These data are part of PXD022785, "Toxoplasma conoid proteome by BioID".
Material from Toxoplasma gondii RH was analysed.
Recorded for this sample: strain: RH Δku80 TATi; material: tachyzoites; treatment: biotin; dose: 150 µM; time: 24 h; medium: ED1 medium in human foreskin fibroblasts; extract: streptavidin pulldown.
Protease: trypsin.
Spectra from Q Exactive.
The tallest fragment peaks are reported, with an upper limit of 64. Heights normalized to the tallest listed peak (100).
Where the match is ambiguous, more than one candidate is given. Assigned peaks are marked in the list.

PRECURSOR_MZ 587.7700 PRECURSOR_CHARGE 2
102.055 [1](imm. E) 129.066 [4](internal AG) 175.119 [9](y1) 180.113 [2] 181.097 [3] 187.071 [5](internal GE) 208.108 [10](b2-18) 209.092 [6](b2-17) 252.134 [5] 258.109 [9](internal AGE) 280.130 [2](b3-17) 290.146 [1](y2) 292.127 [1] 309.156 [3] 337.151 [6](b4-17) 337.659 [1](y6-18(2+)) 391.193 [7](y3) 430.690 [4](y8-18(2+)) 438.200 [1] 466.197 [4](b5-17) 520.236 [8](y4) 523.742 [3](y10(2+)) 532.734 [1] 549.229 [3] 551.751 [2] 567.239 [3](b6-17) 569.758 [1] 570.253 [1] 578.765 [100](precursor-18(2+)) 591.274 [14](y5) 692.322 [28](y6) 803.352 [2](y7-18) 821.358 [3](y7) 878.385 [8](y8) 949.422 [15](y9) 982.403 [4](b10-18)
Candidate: QPAGETAETDR (99%)
Modifications: none
Calculated monoisotopic mass: 1173.5262 Da
Bonds covered: 10 of 10
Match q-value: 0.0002
Residues the ladder does not order: none